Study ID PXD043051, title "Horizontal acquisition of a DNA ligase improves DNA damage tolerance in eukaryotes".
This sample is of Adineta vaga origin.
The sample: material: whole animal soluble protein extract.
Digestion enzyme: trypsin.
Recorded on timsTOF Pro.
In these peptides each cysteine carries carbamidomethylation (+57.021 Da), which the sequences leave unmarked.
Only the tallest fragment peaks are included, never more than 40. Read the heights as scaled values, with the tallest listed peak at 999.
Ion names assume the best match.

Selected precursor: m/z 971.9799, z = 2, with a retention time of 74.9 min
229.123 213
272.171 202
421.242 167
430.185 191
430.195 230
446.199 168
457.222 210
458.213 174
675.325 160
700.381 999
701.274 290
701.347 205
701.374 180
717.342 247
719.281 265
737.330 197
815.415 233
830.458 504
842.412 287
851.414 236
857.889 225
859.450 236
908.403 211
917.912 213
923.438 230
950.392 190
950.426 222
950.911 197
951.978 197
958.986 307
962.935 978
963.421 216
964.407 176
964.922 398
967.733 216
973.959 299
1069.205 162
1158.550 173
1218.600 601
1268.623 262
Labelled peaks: 272.171 [y2]; 700.381 [y6]; 815.415 [y7]; 1158.550 [y10]; 430.195 [b4]
Proposed peptides:
1. SQDVILEDDIDPPFSPR, 0.90
Precursor error: +6.8 ppm; Explained intensity: 17%; Cleavages seen: 5 of 16; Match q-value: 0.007